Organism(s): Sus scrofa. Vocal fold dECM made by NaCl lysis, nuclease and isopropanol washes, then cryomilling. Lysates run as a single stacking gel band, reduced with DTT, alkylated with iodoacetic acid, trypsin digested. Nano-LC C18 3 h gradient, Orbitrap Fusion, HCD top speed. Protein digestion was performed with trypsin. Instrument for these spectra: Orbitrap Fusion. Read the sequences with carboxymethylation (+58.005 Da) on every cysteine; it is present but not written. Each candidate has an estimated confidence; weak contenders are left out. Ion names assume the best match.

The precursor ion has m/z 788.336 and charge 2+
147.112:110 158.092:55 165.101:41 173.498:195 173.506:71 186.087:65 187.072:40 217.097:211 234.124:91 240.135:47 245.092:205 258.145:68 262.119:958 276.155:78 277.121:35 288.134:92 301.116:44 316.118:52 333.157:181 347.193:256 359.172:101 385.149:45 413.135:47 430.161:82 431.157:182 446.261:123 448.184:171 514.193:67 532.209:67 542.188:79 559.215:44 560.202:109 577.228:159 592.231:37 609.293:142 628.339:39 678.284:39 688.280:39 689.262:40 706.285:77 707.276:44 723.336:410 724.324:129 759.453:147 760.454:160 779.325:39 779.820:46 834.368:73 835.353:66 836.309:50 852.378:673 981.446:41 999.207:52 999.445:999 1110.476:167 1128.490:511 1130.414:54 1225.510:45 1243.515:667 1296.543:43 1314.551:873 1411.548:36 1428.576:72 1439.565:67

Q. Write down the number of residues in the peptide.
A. The peptide has 13 residues.

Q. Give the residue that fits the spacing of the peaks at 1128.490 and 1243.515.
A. Between the peaks lies a gap of 115.025, matching aspartate (D), for which the residue mass is 115.027.

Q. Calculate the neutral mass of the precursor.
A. Mass (neutral) 1574.657 Da, computed as (m/z − 1.00728) × 2.

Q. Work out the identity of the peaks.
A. 147.112 y(1), 276.155 y(2), 347.193 y(3), 446.261 y(4), 609.293 y(5), 723.336 y(6), 852.378 y(7), 999.445 y(8), 1128.490 y(9), 1243.515 y(10), 1314.551 y(11), 262.119 b(2), 333.157 b(3), 448.184 b(4), 577.228 b(5), 1130.414 b(9), 258.145 y(2)-H2O, 834.368 y(7)-H2O, 835.353 y(7)-NH3, 1110.476 y(9)-H2O, 1225.510 y(10)-H2O, 1296.543 y(11)-H2O, 245.092 b(2)-NH3, 431.157 b(4)-NH3, 559.215 b(5)-H2O, 560.202 b(5)-NH3, 706.285 b(6)-H2O, 836.309 b(7)-NH3, 1411.548 b(12)-H2O, 234.124 a(2), 779.325 p-H2O++, 779.820 p-NH3++, 158.092 internal NA-CO, 186.087 internal NA, 187.072 internal AD, 277.121 internal EF, 301.116 internal NAD

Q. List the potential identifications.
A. FNADEFENM[Dioxidation]VAEK (prob. 0.90)

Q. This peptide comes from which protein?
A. Large ribosomal subunit protein uL16 (RPL10, Q29195), residues 176 to 188; the same sequence is also encoded elsewhere (other genes: 6).